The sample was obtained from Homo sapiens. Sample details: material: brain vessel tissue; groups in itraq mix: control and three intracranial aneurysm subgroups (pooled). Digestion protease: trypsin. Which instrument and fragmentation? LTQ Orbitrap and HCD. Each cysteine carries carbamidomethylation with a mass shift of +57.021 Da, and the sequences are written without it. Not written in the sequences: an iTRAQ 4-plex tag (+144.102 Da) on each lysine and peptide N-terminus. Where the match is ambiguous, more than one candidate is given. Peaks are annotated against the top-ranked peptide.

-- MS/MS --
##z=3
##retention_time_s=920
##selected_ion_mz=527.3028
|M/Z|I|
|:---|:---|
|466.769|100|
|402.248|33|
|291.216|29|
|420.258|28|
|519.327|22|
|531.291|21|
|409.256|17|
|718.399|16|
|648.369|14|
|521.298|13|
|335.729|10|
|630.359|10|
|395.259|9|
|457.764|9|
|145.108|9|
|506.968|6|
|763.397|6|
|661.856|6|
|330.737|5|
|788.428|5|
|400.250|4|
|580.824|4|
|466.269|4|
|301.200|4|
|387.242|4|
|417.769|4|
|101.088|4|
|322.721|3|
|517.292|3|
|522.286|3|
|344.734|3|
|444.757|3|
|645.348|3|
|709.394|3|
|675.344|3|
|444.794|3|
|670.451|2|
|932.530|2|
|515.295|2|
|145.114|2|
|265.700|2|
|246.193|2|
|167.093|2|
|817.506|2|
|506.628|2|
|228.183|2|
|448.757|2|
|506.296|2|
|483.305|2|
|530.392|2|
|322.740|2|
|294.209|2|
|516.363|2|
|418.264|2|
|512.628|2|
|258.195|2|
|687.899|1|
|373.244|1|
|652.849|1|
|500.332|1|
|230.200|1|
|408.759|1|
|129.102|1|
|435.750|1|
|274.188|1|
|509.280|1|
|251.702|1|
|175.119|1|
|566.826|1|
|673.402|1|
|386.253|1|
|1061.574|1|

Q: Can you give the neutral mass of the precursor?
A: The expression (m/z − 1.00728) × 3 evaluates to 1578.887 Da.

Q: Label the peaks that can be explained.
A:
- 291.216: y1 +K
- 420.258: y2 +E
- 519.327: y3 +V
- 648.369: y4 +E
- 763.397: y5 +D
- 661.856: y9++
- 258.195: b1 +L
- 530.392: b2 +K
- 265.700: b2++
- 294.209: b3++ +G
- 344.734: b4++ +T
- 817.506: b5 +E
- 409.256: b5++
- 932.530: b6 +D
- 466.769: b6++
- 1061.574: b7 +E
- 531.291: b7++
- 580.824: b8++ +V
- 645.348: b9++ +E
- 274.188: y1-NH3
- 402.248: y2-H2O
- 630.359: y4-H2O
- 652.849: y9-H2O++
- 670.451: b4-H2O
- 335.729: b4-H2O++
- 400.250: b5-H2O++
- 457.764: b6-H2O++
- 522.286: b7-H2O++
- 230.200: a1
- 521.298: p-H2O+++
- 145.108: tag ion

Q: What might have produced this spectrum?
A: LKGTEDEVEK - 99%

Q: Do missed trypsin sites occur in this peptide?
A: 1 (after K2).

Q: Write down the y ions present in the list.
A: y1, y2, y3, y4, y5 and y9.

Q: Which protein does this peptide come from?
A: Tropomyosin beta chain (TPM2, P07951), residues 50 to 59.

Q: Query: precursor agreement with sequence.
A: Computed m/z 527.3016, giving +2.2 ppm error.